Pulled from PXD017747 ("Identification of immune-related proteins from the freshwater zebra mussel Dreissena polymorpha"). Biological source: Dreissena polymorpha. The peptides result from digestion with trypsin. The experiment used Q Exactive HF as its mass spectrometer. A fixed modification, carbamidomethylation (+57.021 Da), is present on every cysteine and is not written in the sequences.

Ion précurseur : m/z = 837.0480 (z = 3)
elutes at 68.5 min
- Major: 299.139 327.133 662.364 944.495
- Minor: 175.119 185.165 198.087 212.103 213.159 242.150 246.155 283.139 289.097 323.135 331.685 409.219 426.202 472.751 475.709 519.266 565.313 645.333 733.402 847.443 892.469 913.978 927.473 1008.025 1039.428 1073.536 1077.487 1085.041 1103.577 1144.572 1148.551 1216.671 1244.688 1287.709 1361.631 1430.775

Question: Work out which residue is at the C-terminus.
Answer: R = arginine.

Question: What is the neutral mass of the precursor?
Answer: 2508.122 Da, calculated as (m/z − 1.00728) × 3.

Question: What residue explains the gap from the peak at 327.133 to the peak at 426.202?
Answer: Taking the difference yields 99.069, in agreement with valine (V), residue mass 99.068.

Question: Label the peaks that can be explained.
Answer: 175.119 y1; 246.155 y2; 409.219 y3; 565.313 y5; 662.364 y6; 331.685 y6^2; 733.402 y7; 847.443 y8; 944.495 y9; 472.751 y9^2; 1073.536 y10; 1144.572 y11; 1361.631 y13; 327.133 b2; 426.202 b3; 1077.487 b10; 645.333 y6-NH3; 927.473 y9-NH3; 299.139 a2; 212.103 internal PN; 283.139 internal PNA; 289.097 internal AGC

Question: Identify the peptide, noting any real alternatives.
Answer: YYVMGATSFGAGCAEPNAPGVYAR - 99%

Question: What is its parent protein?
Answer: Peptidase S1 domain-containing protein (DPMN_026703, A0A9D4RDS5), residues 191 to 214.

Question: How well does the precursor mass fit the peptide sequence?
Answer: The deviation from the calculated m/z of 837.0473 is +0.8 ppm.

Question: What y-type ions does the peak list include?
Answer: y1, y2, y3, y5, y6, y7, y8, y9, y10, y11 and y13.